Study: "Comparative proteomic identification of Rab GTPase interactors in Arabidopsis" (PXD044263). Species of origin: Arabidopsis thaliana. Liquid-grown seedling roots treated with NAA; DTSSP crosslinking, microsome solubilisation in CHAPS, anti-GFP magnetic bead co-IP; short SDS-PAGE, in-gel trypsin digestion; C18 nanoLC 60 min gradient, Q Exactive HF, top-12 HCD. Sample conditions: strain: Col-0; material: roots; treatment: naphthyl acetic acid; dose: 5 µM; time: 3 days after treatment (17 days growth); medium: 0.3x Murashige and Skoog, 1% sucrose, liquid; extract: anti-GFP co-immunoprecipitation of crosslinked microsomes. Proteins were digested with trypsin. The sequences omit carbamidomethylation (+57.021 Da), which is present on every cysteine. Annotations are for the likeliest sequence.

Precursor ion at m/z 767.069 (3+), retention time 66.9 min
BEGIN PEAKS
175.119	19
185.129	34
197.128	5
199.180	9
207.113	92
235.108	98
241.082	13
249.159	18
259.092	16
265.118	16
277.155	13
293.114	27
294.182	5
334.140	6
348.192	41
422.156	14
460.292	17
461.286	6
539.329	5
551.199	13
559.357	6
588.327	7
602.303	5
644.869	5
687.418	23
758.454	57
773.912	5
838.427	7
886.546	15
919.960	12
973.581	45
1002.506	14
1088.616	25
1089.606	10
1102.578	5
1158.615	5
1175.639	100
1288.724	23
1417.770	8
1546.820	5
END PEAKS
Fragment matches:
m/z 1175.64: y11+
m/z 235.11: b2+
m/z 207.11: a2+
m/z 758.45: y7+
m/z 973.58: y9+
m/z 348.19: b3+
m/z 185.13: AL internal
m/z 293.11: YE internal
m/z 1088.62: y10+
m/z 1288.72: y12+
m/z 687.42: y6+
m/z 175.12: y1+
m/z 249.16: YL-CO internal
m/z 460.29: y4+
m/z 265.12: YE-CO internal
m/z 259.09: EE internal
m/z 886.55: y8+
m/z 422.16: YEE internal
m/z 277.16: YL internal
m/z 551.20: YEEE internal
m/z 241.08: EE-H2O internal
m/z 919.96: y16++
m/z 1417.77: y13+
m/z 588.33: y11++
m/z 838.43: y15++
m/z 559.36: y5+
m/z 644.87: y12++
m/z 1546.82: y14+
m/z 773.91: y14++
m/z 1158.62: y11-NH3+
Assignment: AYLLYEEEISDSKAQVTALR (prob. 0.99)
Modifications: none
Formula: C102H163N25O35
Monoisotopic mass: 2298.1743 Da
Bond coverage: 16 of 19
Precursor neutral mass: 2298.185 Da
Order not shown by the fragments: A1-Y2, T17-L19